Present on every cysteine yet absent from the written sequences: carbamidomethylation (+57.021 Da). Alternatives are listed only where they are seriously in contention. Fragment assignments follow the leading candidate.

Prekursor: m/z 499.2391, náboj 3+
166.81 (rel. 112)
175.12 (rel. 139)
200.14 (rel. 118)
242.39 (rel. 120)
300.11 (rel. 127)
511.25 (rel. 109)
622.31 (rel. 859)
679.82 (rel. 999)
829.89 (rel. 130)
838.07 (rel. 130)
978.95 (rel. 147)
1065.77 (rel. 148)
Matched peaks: 175.12 is y1 | 622.31 is y11^2 | 679.82 is y12^2
ID: HDAQNGADREVQR (prob. 0.90)
Formula: C58H94N24O23
Monoisotopic mass: 1494.6924 Da
Intensity explained: 64%
Cleavages seen: 3 of 12
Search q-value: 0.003
Protein's organism: Entamoeba histolytica
Neutral mass: 1494.695 Da

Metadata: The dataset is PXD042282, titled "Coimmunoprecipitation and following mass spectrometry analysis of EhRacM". Sample from Entamoeba histolytica HM-1:IMSS. The proteins had been digested by trypsin. Which instrument? Orbitrap Fusion Lumos.